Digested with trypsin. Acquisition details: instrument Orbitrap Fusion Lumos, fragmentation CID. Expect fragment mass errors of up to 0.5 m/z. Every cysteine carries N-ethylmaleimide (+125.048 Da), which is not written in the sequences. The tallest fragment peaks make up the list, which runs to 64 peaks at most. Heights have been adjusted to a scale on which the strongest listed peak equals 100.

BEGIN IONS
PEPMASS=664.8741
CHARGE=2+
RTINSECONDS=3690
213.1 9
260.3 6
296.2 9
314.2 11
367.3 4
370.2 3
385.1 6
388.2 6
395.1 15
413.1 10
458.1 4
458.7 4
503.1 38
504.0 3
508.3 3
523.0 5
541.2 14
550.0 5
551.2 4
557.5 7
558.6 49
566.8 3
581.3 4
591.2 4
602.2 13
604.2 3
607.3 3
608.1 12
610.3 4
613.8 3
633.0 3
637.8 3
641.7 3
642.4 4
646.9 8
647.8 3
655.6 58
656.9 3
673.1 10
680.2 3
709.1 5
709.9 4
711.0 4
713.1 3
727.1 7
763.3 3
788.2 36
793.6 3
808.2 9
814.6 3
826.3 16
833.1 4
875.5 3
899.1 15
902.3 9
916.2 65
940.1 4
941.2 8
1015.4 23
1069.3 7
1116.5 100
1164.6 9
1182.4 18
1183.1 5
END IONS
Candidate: IVTVQDAVDQIK
Confidence: 99%
Modified residues: none
Molecular formula: C58H101N15O20
Theoretical neutral mass: 1327.7347 Da
Error: -0.8 ppm
Cleavages seen: 11 of 11
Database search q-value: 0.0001
Observed mass: 1327.734 Da
Annotation: 213.1: b2, 385.1: a4, 388.2: y3, 395.1: b4-H2O, 413.1: b4, 458.7: y8²⁺, 503.1: y4, 504.0: y4 M+1, 541.2: b5, 558.6: y10²⁺, 602.2: y5, 608.1: y11²⁺, 655.6: p-H2O²⁺, 673.1: y6, 709.1: b7-H2O, 727.1: b7, 788.2: y7, 808.2: b8-H2O, 826.3: b8, 916.2: y8, 941.2: b9, 1015.4: y9, 1069.3: b10, 1116.5: y10, 1164.6: b11-H2O, 1182.4: b11